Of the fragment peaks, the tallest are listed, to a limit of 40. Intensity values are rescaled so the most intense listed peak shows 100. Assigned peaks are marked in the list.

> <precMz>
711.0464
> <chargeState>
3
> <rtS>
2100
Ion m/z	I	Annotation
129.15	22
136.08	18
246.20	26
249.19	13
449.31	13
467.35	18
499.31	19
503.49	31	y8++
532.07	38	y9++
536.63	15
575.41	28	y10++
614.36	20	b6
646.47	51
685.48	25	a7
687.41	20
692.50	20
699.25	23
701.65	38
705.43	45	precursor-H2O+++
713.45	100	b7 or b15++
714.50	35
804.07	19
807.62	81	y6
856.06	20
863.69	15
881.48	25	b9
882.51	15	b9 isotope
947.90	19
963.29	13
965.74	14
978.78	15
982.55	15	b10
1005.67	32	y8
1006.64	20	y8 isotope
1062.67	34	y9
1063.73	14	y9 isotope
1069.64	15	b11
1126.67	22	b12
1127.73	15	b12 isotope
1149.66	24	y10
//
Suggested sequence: (ac)-SSRLGAVPATSGPTTFKQQR
Assignment confidence: good
Molecular formula: C91H151N29O30
Monoisotopic mass: 2130.1182 Da
Share of listed intensity explained: 57%
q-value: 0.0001
Source protein: Zinc finger protein 512 (ZNF512, Q96ME7)
Residues: 2-21
Species: Homo sapiens
Precursor neutral mass: 2130.117 Da
Order taken from the database: S1-A6, V7-A9, P13-T14, T15-R20

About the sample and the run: Source organism: Homo sapiens. The sample: strain: HEK293T; material: cells; extract: GFP-Trap immunoprecipitate, on-bead tryptic digest. Enzyme used for proteolysis: trypsin. Tandem mass spectra were obtained on Orbitrap Fusion by means of HCD fragmentation. Fragment masses are of low resolution, good to about 0.5 m/z.